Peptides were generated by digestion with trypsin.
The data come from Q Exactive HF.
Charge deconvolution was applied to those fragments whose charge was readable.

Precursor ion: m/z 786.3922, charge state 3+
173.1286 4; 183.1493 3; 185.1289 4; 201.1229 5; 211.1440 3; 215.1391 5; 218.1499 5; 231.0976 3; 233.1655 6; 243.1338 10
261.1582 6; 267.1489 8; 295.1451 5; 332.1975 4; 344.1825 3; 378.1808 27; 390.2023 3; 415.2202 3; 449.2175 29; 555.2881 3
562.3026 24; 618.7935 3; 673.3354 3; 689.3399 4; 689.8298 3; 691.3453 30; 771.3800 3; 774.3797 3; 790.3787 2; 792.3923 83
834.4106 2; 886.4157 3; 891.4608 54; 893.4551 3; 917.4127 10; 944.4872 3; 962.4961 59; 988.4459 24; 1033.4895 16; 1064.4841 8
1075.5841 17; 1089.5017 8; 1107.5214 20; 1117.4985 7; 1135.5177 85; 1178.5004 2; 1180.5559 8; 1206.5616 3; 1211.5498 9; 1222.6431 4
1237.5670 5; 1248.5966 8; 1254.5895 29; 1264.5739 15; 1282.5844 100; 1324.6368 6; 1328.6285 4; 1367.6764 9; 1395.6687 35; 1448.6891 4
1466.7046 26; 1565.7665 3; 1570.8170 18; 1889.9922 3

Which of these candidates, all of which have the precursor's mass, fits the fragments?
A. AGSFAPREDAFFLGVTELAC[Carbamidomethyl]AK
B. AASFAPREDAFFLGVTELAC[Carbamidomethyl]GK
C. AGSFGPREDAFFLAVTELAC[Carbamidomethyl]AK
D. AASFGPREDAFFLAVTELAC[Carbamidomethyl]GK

C.

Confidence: 99%
Fragment ions: 185.1289 is internal LA; 201.1229 is y2-NH3; 215.1391 is internal EL-CO; 218.1499 is y2; 231.0976 is internal TE; 233.1655 is internal FL-CO; 243.1338 is internal EL; 261.1582 is internal FL; 267.1489 is internal FF-CO; 295.1451 is internal FF; 332.1975 is internal FLA; 344.1825 is internal TEL; 378.1808 is y3; 415.2202 is internal TELA; 449.2175 is y4; 562.3026 is y5; 673.3354 is b7; 689.8298 is b13-NH3++; 691.3453 is y6; 774.3797 is y7-H2O; 792.3923 is y7; 834.4106 is y15-NH3++; 891.4608 is y8; 917.4127 is b9; 944.4872 is y9-H2O; 962.4961 is y9; 988.4459 is b10; 1075.5841 is y10; 1107.5214 is a11; 1117.4985 is b11-H2O; 1135.5177 is b11; 1222.6431 is y11; 1254.5895 is a12; 1264.5739 is b12-H2O; 1282.5844 is b12; 1367.6764 is a13; 1395.6687 is b13; 1448.6891 is b14-H2O; 1466.7046 is b14; 1565.7665 is b15